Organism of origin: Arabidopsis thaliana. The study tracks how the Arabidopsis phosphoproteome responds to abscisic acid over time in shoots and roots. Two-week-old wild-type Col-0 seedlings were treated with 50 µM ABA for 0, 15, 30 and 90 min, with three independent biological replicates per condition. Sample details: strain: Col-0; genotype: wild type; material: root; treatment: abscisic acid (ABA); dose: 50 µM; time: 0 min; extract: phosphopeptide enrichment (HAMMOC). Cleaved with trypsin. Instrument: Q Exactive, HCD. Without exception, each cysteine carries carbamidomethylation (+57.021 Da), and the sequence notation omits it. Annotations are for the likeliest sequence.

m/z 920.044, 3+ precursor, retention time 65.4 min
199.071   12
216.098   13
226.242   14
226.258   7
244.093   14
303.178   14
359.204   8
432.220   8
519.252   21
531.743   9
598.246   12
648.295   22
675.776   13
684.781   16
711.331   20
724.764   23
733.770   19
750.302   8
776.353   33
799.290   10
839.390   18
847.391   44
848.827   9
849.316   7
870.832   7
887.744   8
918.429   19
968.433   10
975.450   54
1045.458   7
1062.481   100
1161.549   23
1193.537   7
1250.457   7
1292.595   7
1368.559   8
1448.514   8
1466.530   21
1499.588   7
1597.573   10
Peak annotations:
303.178 → y2
432.220 → y3
519.252 → y4
648.295 → y5
776.353 → y6
847.391 → y7
918.429 → y8
975.450 → y9
1062.481 → y10
531.743 → y10++
1161.549 → y11
1292.595 → y12
598.246 → b5
711.331 → b6
839.390 → b7
968.433 → b8
1250.457 → b10
1466.530 → b12
1597.573 → b13
1045.458 → y10-NH3
1368.559 → b12-H3PO4
1448.514 → b12-H2O
1499.588 → b13-H3PO4
216.098 → internal-SGA
Putative IDs: {"NPEEQLQES[Phospho]DSEMVSGAAQESEQR": 0.80, "NPEEQLQESDS[Phospho]EMVSGAAQESEQR": 0.10, "PNEEQLQES[Phospho]DSEMVSGAAQESEQR": 0.10}